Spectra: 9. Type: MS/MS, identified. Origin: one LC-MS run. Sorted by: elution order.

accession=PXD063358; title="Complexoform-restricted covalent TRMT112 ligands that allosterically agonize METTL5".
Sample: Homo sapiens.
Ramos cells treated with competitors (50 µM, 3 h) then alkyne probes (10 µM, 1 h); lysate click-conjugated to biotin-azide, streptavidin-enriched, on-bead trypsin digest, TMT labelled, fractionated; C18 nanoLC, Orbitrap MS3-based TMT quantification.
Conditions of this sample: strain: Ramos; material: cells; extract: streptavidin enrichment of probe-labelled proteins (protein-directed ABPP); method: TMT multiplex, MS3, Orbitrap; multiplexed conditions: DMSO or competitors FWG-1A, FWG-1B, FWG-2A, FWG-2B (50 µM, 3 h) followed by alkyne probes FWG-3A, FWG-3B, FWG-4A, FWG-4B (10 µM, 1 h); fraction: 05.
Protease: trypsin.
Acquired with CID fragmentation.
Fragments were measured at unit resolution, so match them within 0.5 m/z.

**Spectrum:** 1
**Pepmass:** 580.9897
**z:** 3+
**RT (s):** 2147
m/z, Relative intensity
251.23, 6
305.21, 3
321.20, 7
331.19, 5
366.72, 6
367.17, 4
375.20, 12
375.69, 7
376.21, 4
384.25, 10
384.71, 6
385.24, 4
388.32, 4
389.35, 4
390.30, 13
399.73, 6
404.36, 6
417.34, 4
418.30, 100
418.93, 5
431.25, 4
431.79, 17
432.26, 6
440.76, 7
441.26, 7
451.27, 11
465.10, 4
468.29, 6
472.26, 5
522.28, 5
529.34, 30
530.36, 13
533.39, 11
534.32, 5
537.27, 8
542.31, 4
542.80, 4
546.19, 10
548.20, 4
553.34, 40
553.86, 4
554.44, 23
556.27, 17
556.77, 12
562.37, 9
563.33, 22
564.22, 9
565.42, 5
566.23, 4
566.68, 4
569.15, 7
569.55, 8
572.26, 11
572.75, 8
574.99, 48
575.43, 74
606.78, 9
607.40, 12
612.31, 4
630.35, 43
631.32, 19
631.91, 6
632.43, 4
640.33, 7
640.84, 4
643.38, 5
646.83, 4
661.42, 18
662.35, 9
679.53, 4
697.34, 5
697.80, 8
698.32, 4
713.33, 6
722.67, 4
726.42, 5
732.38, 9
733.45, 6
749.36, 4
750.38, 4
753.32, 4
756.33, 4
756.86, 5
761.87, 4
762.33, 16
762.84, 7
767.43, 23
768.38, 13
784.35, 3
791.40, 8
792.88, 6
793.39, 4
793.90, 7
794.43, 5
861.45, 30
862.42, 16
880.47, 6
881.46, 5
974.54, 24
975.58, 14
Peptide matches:
  (tmtpro)-VQ(deam)QAELHTGSLPR (probable)
  (tmtpro)-VQQ(deam)AELHTGSLPR (outside chance)
The peaks do not settle the modification site.
Modified residues: a TMTpro tag on the N-terminus and deamidation on Q2 | Elemental formula: C69[13C]7H126N20[15N]2O24 | Calculated mass: 1739.9491 Da | Bond coverage: 9 of 12
What each peak is for the first candidate:
384.25,y7^2
404.36,b1
472.26,y4
529.34,y5
530.36,y5+i
533.39,b2
534.32,b2+i
556.27,b7^2
574.99,precursor-H2O^3
606.78,b8^2
630.35,y6
631.32,y6+i
643.38,b3-H2O
661.42,b3
662.35,b3+i
732.38,b4
767.43,y7
768.38,y7+i
861.45,b5
862.42,b5+i
880.47,y8
974.54,b6
975.58,b6+i

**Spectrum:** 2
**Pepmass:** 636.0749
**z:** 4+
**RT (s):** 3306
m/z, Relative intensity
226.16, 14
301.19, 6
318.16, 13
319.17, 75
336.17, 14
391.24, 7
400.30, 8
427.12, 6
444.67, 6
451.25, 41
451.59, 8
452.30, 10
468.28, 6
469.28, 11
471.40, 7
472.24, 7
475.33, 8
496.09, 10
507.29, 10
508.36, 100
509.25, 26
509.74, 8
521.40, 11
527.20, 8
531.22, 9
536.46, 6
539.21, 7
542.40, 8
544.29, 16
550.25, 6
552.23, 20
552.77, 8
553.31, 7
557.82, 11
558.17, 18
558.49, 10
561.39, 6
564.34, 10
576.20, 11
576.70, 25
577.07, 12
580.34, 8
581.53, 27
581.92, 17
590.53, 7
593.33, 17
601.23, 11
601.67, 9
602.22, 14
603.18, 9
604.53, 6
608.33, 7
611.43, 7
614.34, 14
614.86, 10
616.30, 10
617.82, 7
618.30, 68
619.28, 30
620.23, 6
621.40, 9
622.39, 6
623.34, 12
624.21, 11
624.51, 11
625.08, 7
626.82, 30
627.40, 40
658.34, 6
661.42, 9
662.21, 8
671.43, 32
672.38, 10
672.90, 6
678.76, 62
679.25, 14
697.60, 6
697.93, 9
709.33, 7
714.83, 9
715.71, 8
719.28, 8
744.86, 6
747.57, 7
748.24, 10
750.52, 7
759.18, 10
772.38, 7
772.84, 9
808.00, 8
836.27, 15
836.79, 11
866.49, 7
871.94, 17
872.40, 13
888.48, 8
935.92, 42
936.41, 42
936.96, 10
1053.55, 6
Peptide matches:
  DGHHHYEGAVVILDAGAQYGK(tmtpro) (secure)
Modified residues: a TMTpro tag on K21 | Elemental formula: C107[13C]7H170N30[15N]2O34 | Calculated mass: 2540.2733 Da | Bond coverage: 9 of 20
What each peak is:
451.25,y1
508.36,y2
509.25,y2+i
658.34,b12^2
671.43,y3
672.38,y3+i
678.76,b19^3
714.83,b13^2
772.38,b14^2
808.00,b15^2
836.79,b16^2
871.94,b17^2
936.41,b18^2

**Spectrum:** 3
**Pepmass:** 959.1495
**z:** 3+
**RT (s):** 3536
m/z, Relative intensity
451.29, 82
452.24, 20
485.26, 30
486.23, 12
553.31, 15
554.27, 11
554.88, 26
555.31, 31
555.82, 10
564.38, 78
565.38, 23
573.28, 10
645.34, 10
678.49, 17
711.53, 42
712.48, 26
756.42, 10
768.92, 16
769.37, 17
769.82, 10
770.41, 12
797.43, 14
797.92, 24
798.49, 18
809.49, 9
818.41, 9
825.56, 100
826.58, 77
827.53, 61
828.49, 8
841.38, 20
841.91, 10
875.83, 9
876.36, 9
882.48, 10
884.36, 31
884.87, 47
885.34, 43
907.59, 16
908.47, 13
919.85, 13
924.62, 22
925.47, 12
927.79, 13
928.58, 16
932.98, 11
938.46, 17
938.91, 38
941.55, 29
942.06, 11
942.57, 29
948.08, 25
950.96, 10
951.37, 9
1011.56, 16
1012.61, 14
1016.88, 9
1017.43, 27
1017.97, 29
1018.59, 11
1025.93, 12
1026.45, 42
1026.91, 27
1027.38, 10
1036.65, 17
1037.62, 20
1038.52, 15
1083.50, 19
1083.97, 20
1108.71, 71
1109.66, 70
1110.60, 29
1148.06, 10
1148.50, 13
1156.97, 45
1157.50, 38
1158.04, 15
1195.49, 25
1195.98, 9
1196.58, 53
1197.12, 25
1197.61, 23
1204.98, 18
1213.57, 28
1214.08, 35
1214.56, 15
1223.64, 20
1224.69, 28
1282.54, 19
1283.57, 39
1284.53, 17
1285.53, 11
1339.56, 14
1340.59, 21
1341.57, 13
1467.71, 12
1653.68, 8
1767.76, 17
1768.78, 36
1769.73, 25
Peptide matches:
  AGEARPGPTAESASGPSEDPSVNFLK(tmtpro) (secure)
Modified residues: a TMTpro tag on K26 | Elemental formula: C117[13C]7H196N32[15N]2O44 | Calculated mass: 2874.4320 Da | Bond coverage: 12 of 25
What each peak is:
451.29,y1
452.24,y1+i
485.26,b5
486.23,b5+i
555.31,y7^2
564.38,y2
565.38,y2+i
711.53,y3
768.92,y11^2
797.43,y12^2
809.49,a9
825.56,y4
884.87,b19^2
907.59,y5-NH3
924.62,y5
925.47,y5+i
932.98,b20^2
1011.56,y6
1026.45,b22^2
1037.62,b11
1038.52,b11+i
1108.71,y7
1156.97,b24^2
1196.58,y21^2
1223.64,y8
1282.54,b14
1339.56,b15
1767.76,b19

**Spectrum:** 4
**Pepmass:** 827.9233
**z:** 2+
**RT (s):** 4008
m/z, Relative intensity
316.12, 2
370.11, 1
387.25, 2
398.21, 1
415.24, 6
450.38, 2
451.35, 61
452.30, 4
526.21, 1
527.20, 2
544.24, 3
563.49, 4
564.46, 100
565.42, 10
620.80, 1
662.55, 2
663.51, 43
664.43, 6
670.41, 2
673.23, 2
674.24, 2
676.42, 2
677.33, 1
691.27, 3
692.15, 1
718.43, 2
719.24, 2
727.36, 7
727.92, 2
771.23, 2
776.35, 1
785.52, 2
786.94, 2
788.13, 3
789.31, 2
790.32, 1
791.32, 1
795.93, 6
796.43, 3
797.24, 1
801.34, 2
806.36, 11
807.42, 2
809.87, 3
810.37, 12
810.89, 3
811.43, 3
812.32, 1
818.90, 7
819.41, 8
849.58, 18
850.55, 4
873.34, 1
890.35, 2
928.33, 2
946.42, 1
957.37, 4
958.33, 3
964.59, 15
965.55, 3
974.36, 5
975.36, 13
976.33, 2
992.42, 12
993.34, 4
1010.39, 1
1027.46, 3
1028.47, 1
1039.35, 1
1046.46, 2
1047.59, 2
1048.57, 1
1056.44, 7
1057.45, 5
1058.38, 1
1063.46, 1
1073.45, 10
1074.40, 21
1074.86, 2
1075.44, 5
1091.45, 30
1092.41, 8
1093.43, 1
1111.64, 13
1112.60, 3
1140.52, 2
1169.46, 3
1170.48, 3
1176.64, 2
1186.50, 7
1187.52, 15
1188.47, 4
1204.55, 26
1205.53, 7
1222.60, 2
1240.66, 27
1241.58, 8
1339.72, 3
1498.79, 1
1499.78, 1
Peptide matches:
  SNNVEM(ox)DWVLK(tmtpro) (secure)
Modified residues: oxidation on M6 and a TMTpro tag on K11 | Elemental formula: C66[13C]7H116N16[15N]2O23S | Calculated mass: 1653.8357 Da | Bond coverage: 8 of 10
What each peak is:
387.25,a4
415.24,b4
451.35,y1
452.30,y1+i
527.20,b5-NH3
544.24,b5
564.46,y2
565.42,y2+i
663.51,y3
664.43,y3+i
673.23,b6-H2O
691.27,b6
692.15,b6+i
806.36,b7
807.42,b7+i
818.90,precursor-H2O^2
849.58,y4
850.55,y4+i
964.59,y5
965.55,y5+i
974.36,b8-H2O
975.36,b8-NH3
976.33,b8-NH3+i
992.42,b8
993.34,b8+i
1073.45,b9-H2O
1074.40,b9-NH3
1091.45,b9
1092.41,b9+i
1111.64,y6
1112.60,y6+i
1176.64,a10
1186.50,b10-H2O
1187.52,b10-NH3
1188.47,b10-NH3+i
1204.55,b10
1205.53,b10+i
1222.60,y7-H2O
1240.66,y7
1241.58,y7+i
1339.72,y8

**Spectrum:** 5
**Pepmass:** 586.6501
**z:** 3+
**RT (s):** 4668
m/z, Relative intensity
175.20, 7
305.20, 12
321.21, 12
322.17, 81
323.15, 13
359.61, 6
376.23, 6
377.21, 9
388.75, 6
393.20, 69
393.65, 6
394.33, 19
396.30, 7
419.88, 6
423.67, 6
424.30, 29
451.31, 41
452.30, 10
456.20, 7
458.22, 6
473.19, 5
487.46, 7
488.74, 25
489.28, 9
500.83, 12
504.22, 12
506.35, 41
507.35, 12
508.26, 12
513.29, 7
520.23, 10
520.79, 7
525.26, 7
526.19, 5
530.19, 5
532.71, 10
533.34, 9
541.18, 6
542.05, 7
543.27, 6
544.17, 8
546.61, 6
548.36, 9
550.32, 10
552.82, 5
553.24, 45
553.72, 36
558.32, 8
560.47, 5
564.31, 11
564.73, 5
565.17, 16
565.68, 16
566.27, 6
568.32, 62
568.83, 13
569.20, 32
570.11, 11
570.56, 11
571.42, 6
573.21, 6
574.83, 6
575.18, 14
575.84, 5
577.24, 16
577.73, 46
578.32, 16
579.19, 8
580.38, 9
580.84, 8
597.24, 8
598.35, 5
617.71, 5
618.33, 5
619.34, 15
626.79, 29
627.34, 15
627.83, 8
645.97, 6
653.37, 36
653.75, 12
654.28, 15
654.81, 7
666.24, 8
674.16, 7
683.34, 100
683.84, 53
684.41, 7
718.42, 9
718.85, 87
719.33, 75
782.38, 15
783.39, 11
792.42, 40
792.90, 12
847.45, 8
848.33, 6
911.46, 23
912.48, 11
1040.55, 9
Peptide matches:
  K(tmtpro)ADVEEEFLAFR (probable)
Modified residues: a TMTpro tag on K1 | Elemental formula: C74[13C]7H125N17[15N]2O24 | Calculated mass: 1756.9320 Da | Bond coverage: 9 of 11
What each peak is:
175.20,y1
305.20,y2-NH3
322.17,y2
376.23,y3-NH3
393.20,y3
424.30,b5^2
456.20,y7^2
488.74,b6^2
506.35,y4
507.35,y4+i
520.79,y8^2
553.24,b7^2
570.56,y9^2
580.84,precursor-H2O^3
619.34,b3
626.79,b8^2
653.37,y5
683.34,b9^2
718.42,b4
718.85,b10^2
782.38,y6
792.42,b11^2
847.45,b5
848.33,b5+i
911.46,y7
912.48,y7+i
1040.55,y8

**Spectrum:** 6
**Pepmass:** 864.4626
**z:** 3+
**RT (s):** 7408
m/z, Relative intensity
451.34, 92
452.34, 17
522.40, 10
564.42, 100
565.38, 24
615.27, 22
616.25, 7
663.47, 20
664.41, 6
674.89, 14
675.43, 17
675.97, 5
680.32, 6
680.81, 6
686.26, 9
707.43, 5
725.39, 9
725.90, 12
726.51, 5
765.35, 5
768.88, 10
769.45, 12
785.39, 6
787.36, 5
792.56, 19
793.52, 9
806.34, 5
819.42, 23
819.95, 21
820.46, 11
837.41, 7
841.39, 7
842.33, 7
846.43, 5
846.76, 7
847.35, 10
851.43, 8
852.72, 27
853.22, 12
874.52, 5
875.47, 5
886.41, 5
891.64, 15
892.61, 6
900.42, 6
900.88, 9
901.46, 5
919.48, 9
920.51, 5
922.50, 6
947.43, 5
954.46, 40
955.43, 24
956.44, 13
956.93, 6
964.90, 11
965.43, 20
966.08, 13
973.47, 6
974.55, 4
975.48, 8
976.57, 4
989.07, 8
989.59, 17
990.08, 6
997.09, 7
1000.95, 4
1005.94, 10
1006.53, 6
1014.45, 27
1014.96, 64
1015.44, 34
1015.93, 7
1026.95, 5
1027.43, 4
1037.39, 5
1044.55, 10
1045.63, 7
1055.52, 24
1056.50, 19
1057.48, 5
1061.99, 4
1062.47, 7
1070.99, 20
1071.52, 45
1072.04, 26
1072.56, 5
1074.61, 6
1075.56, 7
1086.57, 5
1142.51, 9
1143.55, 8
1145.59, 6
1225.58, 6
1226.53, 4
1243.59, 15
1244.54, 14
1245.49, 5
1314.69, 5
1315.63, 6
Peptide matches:
  VEEQEPELTSTPNFVVEVIK(tmtpro) (secure)
Modified residues: a TMTpro tag on K20 | Elemental formula: C110[13C]7H188N24[15N]2O39 | Calculated mass: 2590.3703 Da | Bond coverage: 11 of 19
What each peak is:
451.34,y1
452.34,y1+i
564.42,y2
565.38,y2+i
615.27,b5
616.25,b5+i
663.47,y3
664.41,y3+i
674.89,y9^2
725.39,y10^2
769.45,y11^2
792.56,y4
793.52,y4+i
819.42,y12^2
841.39,b7
891.64,y5
892.61,y5+i
900.42,b16^2
954.46,b8
955.43,b8+i
964.90,b17^2
989.07,y15^2
1014.96,b18^2
1055.52,b9
1056.50,b9+i
1071.52,b19^2
1142.51,b10
1143.55,b10+i
1225.58,b11-H2O
1243.59,b11
1244.54,b11+i

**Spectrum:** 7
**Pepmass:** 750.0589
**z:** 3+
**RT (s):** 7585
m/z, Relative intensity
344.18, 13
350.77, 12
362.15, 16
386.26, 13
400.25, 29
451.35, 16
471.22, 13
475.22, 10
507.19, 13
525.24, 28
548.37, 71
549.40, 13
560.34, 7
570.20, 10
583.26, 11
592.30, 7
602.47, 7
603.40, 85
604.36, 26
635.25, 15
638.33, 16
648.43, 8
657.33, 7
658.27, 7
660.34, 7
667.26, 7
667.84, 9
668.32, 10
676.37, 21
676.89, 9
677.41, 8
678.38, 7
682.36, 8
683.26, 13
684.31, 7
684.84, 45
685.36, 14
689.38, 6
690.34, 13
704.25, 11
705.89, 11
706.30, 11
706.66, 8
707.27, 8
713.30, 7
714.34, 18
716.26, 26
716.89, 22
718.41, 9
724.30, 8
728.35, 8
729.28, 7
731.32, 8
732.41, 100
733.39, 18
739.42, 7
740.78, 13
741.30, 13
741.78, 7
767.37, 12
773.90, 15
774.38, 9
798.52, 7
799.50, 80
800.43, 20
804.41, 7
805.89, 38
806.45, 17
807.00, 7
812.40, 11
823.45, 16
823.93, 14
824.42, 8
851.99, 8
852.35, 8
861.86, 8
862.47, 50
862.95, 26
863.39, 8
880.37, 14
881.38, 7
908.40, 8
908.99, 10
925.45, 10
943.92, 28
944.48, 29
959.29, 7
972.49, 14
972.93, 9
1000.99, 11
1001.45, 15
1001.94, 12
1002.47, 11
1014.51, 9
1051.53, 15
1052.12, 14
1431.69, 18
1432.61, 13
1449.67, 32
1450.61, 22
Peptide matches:
  (tmtpro)-GLQPVPDEEVIELYGGTQ (probable)
Modified residues: a TMTpro tag on the N-terminus | Elemental formula: C94[13C]7H159N21[15N]2O34 | Calculated mass: 2247.1595 Da | Bond coverage: 11 of 17
What each peak is:
344.18,y4-H2O
362.15,y4
507.19,y5-H2O
525.24,y5
603.40,b3
604.36,b3+i
635.25,b9^2
638.33,y6
682.36,b4-H2O
684.84,b10^2
732.41,b11-H2O^2
767.37,y7
799.50,b5
800.43,b5+i
805.89,b12^2
862.47,b13^2
880.37,y8
881.38,y8+i
943.92,b14^2
972.49,b15^2
1000.99,b16^2
1051.53,b17^2
1449.67,y13
1450.61,y13+i

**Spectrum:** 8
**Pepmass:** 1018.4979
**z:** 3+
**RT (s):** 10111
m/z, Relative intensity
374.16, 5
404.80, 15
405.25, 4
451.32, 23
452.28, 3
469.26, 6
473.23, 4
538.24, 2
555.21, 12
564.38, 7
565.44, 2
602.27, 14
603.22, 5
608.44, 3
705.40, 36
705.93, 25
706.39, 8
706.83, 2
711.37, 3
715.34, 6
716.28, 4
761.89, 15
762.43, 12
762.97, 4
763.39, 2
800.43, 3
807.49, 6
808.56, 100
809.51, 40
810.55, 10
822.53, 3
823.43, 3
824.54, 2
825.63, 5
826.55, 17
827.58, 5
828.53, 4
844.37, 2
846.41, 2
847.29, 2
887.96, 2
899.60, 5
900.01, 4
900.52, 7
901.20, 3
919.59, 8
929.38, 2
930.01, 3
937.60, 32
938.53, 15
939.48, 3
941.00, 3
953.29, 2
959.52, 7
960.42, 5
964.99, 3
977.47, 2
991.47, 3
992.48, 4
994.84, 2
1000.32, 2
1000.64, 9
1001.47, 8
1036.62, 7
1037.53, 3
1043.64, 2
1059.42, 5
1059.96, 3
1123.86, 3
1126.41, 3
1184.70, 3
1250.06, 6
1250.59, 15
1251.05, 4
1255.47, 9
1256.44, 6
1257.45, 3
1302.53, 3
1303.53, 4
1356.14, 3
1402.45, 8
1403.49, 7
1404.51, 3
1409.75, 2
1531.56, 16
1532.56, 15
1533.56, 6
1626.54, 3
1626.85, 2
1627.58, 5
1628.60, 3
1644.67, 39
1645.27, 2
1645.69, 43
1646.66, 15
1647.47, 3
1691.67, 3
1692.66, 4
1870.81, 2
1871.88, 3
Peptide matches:
  SQEPLPDDDEEFELPEFVEPFLK(tmtpro) (secure)
Modified residues: a TMTpro tag on K23 | Elemental formula: C134[13C]7H206N26[15N]2O47 | Calculated mass: 3052.4766 Da | Bond coverage: 13 of 22
What each peak is:
404.80,y4^2
451.32,y1
452.28,y1+i
469.26,y5^2
538.24,b5-NH3
555.21,b5
564.38,y2
565.44,y2+i
705.40,y9^2
711.37,y3
761.89,y10^2
808.56,y4
809.51,y4+i
826.55,y11^2
900.01,y12^2
919.59,y5-H2O
937.60,y5
938.53,y5+i
1000.64,b17-H2O^2
1036.62,y6
1037.53,y6+i
1126.41,b10
1250.59,y18^2
1255.47,b11
1256.44,b11+i
1409.75,y9
1531.56,b13
1532.56,b13+i
1644.67,b14
1870.81,b16
1871.88,b16+i

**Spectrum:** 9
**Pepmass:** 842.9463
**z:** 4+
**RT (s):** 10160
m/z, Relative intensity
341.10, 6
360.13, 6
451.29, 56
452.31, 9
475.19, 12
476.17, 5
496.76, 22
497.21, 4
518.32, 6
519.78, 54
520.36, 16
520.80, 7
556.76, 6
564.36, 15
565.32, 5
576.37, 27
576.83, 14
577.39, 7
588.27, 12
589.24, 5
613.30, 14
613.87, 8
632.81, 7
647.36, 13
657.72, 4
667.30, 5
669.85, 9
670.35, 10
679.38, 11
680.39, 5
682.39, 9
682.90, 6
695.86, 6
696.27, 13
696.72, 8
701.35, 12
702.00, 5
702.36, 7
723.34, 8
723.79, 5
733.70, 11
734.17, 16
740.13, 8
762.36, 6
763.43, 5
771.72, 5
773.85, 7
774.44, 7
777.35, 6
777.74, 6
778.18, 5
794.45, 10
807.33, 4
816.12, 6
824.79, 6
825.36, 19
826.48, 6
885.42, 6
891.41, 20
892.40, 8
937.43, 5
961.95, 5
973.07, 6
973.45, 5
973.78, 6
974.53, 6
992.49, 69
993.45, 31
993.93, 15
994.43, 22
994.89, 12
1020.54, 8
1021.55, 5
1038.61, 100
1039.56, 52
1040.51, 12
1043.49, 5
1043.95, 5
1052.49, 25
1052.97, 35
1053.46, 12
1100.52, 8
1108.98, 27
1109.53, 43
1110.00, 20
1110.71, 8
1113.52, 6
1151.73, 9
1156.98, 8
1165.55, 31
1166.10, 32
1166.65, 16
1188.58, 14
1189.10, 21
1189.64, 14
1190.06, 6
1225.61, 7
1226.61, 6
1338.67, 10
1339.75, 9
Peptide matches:
  (tmtpro)-NVEDETPQDLTEESLVLLPFDDLK(tmtpro) picked at isotope +1 (secure)
Modified residues: a TMTpro tag on the N-terminus and a TMTpro tag on K24 | Elemental formula: C137[13C]14H241N29[15N]4O52 | Calculated mass: 3366.7579 Da | Bond coverage: 14 of 23
What each peak is:
451.29,y1
452.31,y1+i
518.32,b2
519.78,y6^2
564.36,y2
565.32,y2+i
576.37,y7^2
632.81,y8^2
647.36,b3
679.38,y3
680.39,y3+i
682.39,y9^2
762.36,b4
794.45,y4
891.41,b5
892.40,b5+i
937.43,b14-H2O^2
961.95,y14^2
974.53,b6-H2O
992.49,b6
993.45,b6+i
993.93,b15-H2O^2
1020.54,y6-H2O
1038.61,y6
1039.56,y6+i
1052.97,b16^2
1109.53,b17^2
1151.73,y7
1165.55,b18^2
1189.10,y18^2